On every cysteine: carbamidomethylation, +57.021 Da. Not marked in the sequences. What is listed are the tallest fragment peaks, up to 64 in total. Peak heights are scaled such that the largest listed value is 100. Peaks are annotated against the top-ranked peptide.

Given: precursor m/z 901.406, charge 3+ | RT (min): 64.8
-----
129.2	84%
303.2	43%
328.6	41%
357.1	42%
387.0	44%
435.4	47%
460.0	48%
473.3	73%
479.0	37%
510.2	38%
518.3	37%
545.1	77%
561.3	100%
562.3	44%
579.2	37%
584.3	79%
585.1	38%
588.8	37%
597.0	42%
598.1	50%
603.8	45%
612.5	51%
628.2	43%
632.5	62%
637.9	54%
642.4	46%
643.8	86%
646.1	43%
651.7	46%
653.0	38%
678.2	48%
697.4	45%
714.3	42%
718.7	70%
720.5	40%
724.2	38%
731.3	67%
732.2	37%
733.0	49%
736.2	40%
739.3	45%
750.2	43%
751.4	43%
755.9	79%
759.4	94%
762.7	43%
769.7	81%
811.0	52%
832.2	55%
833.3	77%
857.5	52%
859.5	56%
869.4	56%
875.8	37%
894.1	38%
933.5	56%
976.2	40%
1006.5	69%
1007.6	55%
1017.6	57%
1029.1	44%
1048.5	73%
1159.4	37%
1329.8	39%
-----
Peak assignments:
| m/z | ion |
|---|---|
| 561.3 | y5+ |
| 731.3 | y7+ |
| 933.5 | y9+ |
| 1048.5 | y10+ |
| 129.2 | b2++ |
| 435.4 | b8-H3PO4++ |
| 562.3 | y5+ iso1 |
| 732.2 | y7+ iso1 |
Leading candidate: KKNES[Phospho]NDAEVSENEDTTGLTSPTR
Est. probability: 0.70
Close rivals: KKNESNDAEVS[Phospho]ENEDTTGLTSPTR [0.20]
Same sequence; the site is what is uncertain.
Observed mass: 2701.196 Da

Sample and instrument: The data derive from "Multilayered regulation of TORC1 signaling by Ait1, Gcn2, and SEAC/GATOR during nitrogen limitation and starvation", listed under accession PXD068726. The sample analysed here came from Saccharomyces cerevisiae. Proteins reduced/alkylated (TCEP, iodoacetamide), digested with LysC then trypsin, C18 desalted, phosphopeptides enriched with Ti(IV)-IMAC (flow-through kept for total protein); label-free LC-MS/MS on Orbitrap Fusion Lumos. The enzyme used for digestion was trypsin. Data were collected on Orbitrap Fusion Lumos. Fragments were measured at unit resolution, so match them within 0.5 m/z.